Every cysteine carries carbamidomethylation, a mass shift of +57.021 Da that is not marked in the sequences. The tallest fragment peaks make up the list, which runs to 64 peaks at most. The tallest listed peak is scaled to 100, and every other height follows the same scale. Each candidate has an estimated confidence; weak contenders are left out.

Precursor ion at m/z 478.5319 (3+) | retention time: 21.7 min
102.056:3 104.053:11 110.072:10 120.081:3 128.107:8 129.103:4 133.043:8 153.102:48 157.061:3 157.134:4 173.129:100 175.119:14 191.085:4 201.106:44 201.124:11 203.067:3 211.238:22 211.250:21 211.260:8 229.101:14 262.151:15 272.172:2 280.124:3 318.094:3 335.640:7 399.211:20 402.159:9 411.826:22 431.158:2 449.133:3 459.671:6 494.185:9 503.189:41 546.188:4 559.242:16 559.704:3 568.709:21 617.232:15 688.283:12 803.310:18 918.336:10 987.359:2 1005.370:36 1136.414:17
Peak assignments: Imm-E (102.056), Imm-M (104.053), Imm-H (110.072), Imm-C(cam) (133.043), a2 (173.129), y1 (175.119), PM-CO internal (201.106), b2 (201.124), SD internal (203.067), PM internal (229.101), y2 (262.151), y4++ (280.124), SDD internal (318.094), y5-H2O++ (335.640), y3 (399.211), y6++ (402.159), y10+++ (411.826), PMSD internal (431.158), MSDD internal (449.133), y7++ (459.671), y8-H2O++ (494.185), y8++ (503.189), PMSDD internal (546.188), y4 (559.242), y9-H2O++ (559.704), y9++ (568.709), y10++ (617.232), y5 (688.283), y6 (803.310), y7 (918.336), y8-H2O (987.359), y8 (1005.370), y9 (1136.414)
Leading candidate: SIPMSDDECHSR
Confidence: 99%
Mods: only the fixed ones
Molecular formula: C55H88N18O23S2
Precursor mass error: +1.9 ppm
Intensity explained: 80%
Backbone bonds with an ion: 10 of 11
Source protein: WSC domain-containing protein (BOX15_Mlig012890g2, A0A267F8E5)
Residues: 78-89
Organism: Macrostomum lignano
Precursor neutral mass: 1432.574 Da

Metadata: organism=Macrostomum lignano. Proteins were proteolysed with trypsin. Data were collected with HCD fragmentation on Q Exactive.